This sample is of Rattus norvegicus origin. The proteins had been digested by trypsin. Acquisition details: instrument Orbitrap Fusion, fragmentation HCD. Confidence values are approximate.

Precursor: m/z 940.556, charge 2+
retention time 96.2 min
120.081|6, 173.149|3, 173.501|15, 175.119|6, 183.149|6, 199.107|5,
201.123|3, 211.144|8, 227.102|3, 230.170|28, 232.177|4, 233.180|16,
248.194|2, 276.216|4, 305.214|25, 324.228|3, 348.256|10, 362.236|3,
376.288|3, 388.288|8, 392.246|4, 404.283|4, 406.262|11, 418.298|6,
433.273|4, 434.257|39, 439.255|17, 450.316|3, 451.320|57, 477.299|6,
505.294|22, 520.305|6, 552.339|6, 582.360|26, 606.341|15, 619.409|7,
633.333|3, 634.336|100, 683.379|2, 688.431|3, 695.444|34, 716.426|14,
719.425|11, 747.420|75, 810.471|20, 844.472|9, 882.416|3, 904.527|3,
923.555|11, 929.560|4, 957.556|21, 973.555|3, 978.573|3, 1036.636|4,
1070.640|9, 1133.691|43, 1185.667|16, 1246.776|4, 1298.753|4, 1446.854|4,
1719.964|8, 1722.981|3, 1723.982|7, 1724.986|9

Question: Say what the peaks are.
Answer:
451.320  y1
582.360  y2
695.444  y3
810.471  y4
923.555  y5
1036.636  y6
1133.691  y7
1246.776  y8
1446.854  y10
434.257  b1
505.294  b2
634.336  b3
747.420  b4
844.472  b5
957.556  b6
1070.640  b7
1185.667  b8
1298.753  b9
406.262  a1
477.299  a2
606.341  a3
719.425  a4
929.560  a6
183.149  int LP-CO
211.144  int LP
324.228  int LPL
439.255  int PLID
552.339  int PLIDL
683.379  int PLIDLM
305.214  tag ion

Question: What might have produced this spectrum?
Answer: [TMTpro]-EAELPLIDLMK[TMTpro]
Assignment confidence: 99%